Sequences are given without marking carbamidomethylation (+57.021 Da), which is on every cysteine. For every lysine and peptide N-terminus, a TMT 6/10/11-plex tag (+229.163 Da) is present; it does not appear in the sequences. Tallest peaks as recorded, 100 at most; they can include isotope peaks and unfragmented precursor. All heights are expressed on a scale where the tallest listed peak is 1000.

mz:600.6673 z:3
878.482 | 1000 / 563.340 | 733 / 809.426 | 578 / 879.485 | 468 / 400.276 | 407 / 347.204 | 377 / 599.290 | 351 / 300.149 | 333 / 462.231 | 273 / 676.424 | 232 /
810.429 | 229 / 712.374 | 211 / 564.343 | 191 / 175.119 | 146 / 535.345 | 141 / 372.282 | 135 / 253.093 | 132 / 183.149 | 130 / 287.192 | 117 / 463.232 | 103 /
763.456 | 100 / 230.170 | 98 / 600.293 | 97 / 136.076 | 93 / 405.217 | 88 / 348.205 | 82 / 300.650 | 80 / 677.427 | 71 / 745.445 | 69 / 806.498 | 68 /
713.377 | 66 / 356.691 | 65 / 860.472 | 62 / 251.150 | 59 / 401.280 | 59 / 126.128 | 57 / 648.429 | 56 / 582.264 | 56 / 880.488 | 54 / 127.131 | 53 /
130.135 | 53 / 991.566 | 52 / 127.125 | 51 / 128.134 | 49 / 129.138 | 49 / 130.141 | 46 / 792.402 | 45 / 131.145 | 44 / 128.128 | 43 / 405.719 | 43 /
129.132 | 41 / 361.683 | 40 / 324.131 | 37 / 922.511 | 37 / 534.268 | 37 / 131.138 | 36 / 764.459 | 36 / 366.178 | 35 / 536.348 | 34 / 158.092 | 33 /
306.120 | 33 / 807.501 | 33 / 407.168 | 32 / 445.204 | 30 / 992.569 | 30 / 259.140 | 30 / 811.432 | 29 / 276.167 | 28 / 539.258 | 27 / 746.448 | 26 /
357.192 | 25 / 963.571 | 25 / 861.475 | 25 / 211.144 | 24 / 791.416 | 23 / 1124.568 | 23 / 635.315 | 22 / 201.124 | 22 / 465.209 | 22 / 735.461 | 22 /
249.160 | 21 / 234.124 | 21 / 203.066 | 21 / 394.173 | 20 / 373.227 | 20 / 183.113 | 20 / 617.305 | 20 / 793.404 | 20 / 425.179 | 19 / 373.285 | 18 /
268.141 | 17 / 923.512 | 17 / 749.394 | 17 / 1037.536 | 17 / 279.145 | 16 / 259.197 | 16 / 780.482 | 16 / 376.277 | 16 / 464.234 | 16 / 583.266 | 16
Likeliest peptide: GLYLSDIPLHDATR (confidence 99%)
Mods: only the fixed ones | Precursor mass error: +1.1 ppm | Cleavages seen: 13 of 13 | Protein match: Guanylate cyclase soluble subunit beta-1 (Gucy1b1, P20595) | Protein's organism: Rattus norvegicus | Neutral mass: 1798.980 Da
Assignments: 878.482 -> b6, 563.340 -> b3, 809.426 -> y7, 879.485 -> b6 isotope, 400.276 -> b2, 347.204 -> y3, 300.149 -> y5++, 462.231 -> y4, 676.424 -> b4, 810.429 -> y7 isotope, 712.374 -> y6, 564.343 -> b3 isotope, 175.119 -> y1, 535.345 -> a3, 372.282 -> a2, 253.093 -> int HD, 183.149 -> int IP-CO, 287.192 -> b1, 463.232 -> int PLHD, 763.456 -> b5, 230.170 -> intact tag, 136.076 -> imm Y, 405.217 -> y7++, 348.205 -> int PLH, 300.650 -> y5++ isotope, 677.427 -> b4 isotope, 745.445 -> b5-H2O, 713.377 -> y6 isotope, 356.691 -> y6++, 860.472 -> b6-H2O, 251.150 -> int LH, 401.280 -> b2 isotope, 126.128 -> reporter, 648.429 -> a4, 582.264 -> y5-NH3, 880.488 -> b6 2nd isotope, 127.131 -> reporter, 130.135 -> reporter, 991.566 -> b7, 127.125 -> reporter, 128.134 -> reporter, 129.138 -> reporter, 130.141 -> reporter, 792.402 -> y7-NH3, 131.145 -> reporter, 128.128 -> reporter, 405.719 -> y7++ isotope, 129.132 -> reporter, 324.131 -> int HDA, 922.511 -> y8, 534.268 -> int PLHDA, 131.138 -> reporter, 764.459 -> b5 isotope, 366.178 -> int LHD, 536.348 -> a3 isotope, 158.092 -> y1-NH3, 445.204 -> y4-NH3, 992.569 -> b7 isotope, 259.140 -> y2-NH3, 811.432 -> y7 2nd isotope, 276.167 -> y2, 746.448 -> b5-H2O isotope, 357.192 -> y6++ isotope, 963.571 -> a7, 861.475 -> b6-H2O isotope, 211.144 -> int IP, 791.416 -> y7-H2O, 1124.568 -> y10, 635.315 -> int PLHDAT, 201.124 -> int LS, 735.461 -> a5, 203.066 -> int SD, 183.113 -> int LS-H2O, 793.404 -> y7-NH3 isotope, 425.179 -> int HDAT, 373.285 -> a2 isotope, 923.512 -> y8 isotope, 1037.536 -> y9, 259.197 -> a1, 464.234 -> int PLHD isotope, 583.266 -> y5-NH3 isotope

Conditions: The biological source of the sample is Rattus norvegicus. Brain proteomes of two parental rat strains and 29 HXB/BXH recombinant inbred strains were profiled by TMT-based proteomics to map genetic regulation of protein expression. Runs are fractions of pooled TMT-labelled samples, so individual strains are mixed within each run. Sample details: material: whole brain. Protease: trypsin. Mass spectrometer Orbitrap Fusion, fragmentation HCD.